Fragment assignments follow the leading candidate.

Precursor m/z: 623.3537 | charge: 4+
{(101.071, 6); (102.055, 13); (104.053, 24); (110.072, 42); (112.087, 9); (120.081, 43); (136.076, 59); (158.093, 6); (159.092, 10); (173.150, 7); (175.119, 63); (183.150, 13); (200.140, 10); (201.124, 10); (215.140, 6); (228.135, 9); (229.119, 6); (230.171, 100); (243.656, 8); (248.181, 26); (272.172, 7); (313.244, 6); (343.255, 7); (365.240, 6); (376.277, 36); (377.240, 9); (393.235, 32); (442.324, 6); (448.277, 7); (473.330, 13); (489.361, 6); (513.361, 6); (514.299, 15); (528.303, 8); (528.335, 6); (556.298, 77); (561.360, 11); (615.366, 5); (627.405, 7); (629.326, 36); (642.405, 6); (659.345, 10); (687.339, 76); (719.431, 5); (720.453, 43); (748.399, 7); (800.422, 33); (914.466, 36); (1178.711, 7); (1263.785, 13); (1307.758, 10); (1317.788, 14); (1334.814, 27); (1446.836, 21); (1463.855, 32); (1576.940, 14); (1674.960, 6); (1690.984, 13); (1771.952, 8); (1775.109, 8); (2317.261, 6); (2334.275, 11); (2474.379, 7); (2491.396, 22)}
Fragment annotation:
  102.055 E immonium
  104.053 M immonium
  112.087 R-NH3 immonium
  136.076 Y immonium
  158.093 y1-NH3
  175.119 y1
  200.140 internal LN-CO
  201.124 internal DL-CO
  228.135 internal LN
  229.119 internal DL
  230.171 intact tag
  365.240 a1
  393.235 b1
  528.303 a2
  556.298 b2
  615.366 internal AAK(tmt)D
  659.345 a3
  687.339 b3
  720.453 y5
  800.422 b4
  914.466 b5
  1263.785 y8
  1317.788 y9-NH3
  1334.814 y9
  1446.836 y10-NH3
  1463.855 y10
  1576.940 y11
  1690.984 y12
Assignment: (tmt)-YYMLNIEAAK(tmt)DLLYRR
Probability: 99%
Alternatives: none found
Modified residues: a TMT 6/10/11-plex tag on the N-terminus and a TMT 6/10/11-plex tag on K10
Chemical formula: C109[13C]8H186N26[15N]2O29S
Matched intensity: 64%
Protein: Sorting nexin-5 (SNX5, Q9Y5X3)
Species: Homo sapiens

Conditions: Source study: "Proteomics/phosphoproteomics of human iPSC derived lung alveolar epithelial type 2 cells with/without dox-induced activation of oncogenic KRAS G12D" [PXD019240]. The material is from Homo sapiens. Conditions of this sample: strain: iPSC line with NKX2-1 GFP and SFTPC tdTomato reporters; material: iPSC-derived alveolar epithelial type 2 cells; genotype: doxycycline-inducible KRAS G12D in AAVS1; extract: whole proteome; tmt mix: doxycycline vs vehicle. The sample was digested using trypsin. Acquisition instrument: Q Exactive HF-X. Peaks come from MaxQuant's processed lists, in which most multiply charged fragments are given as 1+.